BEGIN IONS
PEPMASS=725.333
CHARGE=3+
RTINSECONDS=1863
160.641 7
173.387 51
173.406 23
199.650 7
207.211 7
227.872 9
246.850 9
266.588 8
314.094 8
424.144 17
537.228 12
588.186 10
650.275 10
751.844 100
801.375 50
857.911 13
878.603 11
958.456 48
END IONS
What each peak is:
ion	m/z
y6	650.275
y14++	751.844
y15++	801.375
y16++	857.911
y19++	958.456
First choice: EEGGSLVGVTTHDLESGSDER
Probability correct: 90%
Matched intensity: 55%
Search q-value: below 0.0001
Protein match: Thioredoxin reductase (trxB, A0A0D8FW26)
Taxon: Ferrimicrobium acidiphilum

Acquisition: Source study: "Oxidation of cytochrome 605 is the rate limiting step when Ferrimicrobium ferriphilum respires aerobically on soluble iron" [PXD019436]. organism=Ferrimicrobium acidiphilum DSM 19497. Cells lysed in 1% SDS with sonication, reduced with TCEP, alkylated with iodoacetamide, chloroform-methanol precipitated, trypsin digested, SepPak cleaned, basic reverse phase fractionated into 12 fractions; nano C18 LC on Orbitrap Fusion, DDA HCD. The sample: run type: fraction series; strain: DSM 19497; material: cells; fraction: basic reverse phase fraction 03. Enzyme: trypsin. The fragmentation method was HCD, and the measurements were made on Orbitrap Fusion.